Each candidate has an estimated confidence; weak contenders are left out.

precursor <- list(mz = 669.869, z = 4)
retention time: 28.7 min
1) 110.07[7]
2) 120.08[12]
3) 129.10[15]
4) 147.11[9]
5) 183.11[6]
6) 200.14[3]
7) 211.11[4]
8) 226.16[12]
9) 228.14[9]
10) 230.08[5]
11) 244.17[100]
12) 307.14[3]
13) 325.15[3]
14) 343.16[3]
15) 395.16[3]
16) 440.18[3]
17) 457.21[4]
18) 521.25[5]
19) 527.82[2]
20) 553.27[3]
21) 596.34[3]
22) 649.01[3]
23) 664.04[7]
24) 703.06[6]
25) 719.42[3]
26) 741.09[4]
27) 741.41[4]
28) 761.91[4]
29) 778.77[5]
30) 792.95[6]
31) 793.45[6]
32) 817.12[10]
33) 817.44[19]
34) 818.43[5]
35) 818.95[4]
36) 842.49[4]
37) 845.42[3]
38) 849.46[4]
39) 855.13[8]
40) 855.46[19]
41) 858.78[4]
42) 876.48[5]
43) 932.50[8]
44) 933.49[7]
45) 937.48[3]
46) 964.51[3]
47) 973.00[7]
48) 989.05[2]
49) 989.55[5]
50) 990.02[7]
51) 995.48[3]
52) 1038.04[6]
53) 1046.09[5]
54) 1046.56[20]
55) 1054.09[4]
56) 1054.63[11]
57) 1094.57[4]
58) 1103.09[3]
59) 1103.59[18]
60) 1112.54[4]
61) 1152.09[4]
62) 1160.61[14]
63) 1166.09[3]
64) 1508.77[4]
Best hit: LNDNLGGIKHMDRLPQAAFIIDPK, 99%
PTMs: none; Theoretical neutral mass: 2675.4217 Da; Cleavages seen: 12 of 23; Stretches of unproven order: G6-K9, H10-A17, I21-D22
Identified fragments: 110.07 is H immonium | 120.08 is F immonium | 129.10 is y1-H2O | 147.11 is y1 | 200.14 is a2 | 211.11 is b2-NH3 | 226.16 is y2-H2O | 228.14 is b2 | 230.08 is int ND | 244.17 is y2 | 325.15 is b3-H2O | 343.16 is b3 | 440.18 is b4-NH3 | 457.21 is b4 | 553.27 is b5-NH3 | 649.01 is b18^3 | 703.06 is y19^3 | 778.77 is y21^3 | 817.12 is y22^3 | 855.13 is y23^3 | 876.48 is y15^2 | 937.48 is b17^2 | 964.51 is b18-NH3^2 | 973.00 is b18^2 | 1038.04 is b19-NH3^2 | 1046.56 is b19^2 | 1054.09 is y19^2 | 1094.57 is b20-NH3^2 | 1103.09 is b20^2

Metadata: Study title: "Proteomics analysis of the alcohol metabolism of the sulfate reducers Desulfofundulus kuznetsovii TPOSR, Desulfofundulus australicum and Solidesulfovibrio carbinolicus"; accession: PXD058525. Conditions of this sample: material: cells; genotype: wild type; treatment: electron donor: ethanol; dose: 20 mM; medium: sulfate basal medium with cobalt and vitamin B12; time: mid-exponential phase. Digestion was done with trypsin. How were the spectra acquired? On Orbitrap Exploris 480, using HCD.